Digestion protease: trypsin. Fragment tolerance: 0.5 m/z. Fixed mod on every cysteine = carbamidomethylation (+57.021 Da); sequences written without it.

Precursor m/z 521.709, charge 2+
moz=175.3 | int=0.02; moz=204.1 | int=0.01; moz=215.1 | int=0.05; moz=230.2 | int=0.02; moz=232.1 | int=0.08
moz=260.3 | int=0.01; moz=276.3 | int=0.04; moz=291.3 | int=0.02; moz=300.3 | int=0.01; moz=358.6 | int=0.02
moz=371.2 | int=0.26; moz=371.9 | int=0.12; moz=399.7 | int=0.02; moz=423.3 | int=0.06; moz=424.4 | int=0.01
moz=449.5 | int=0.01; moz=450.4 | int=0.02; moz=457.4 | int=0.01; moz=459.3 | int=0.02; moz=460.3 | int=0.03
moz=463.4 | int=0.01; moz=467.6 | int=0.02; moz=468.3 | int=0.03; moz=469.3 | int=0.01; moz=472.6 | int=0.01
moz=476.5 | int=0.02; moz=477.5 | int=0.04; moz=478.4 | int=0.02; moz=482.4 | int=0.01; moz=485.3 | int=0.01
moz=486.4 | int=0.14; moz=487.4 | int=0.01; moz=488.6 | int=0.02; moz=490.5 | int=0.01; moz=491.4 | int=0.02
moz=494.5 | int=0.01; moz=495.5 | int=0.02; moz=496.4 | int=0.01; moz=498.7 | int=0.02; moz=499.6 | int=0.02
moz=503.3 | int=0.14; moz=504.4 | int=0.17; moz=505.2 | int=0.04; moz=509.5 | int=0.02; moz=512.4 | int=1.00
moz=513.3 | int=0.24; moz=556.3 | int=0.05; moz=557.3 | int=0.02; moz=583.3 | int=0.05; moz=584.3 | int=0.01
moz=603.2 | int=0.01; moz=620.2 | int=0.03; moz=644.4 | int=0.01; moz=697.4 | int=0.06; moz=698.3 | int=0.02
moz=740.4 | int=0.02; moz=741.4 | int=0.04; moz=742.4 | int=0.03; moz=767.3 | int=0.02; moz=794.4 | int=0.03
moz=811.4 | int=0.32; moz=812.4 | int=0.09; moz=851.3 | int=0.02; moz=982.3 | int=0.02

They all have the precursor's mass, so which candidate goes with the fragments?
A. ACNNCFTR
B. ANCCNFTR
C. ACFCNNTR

A (ACNNCFTR). b and y ions that find a matching peak: 11 for A, 7 for B and 7 for C.

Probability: 90%
Marked peaks: {"precursor-H2O++": 512.4, "y6+": 811.4, "y7++": 486.4, "y6+ isotope": 812.4, "b2+": 232.1, "y5+": 697.4, "y3+": 423.3, "y4+": 583.3, "b2-NH3+": 215.1, "y2+": 276.3, "b4+": 460.3, "y6-NH3+": 794.4, "b5+": 620.2, "y1+": 175.3, "y5+ isotope": 698.3, "y3+ isotope": 424.4, "y4+ isotope": 584.3}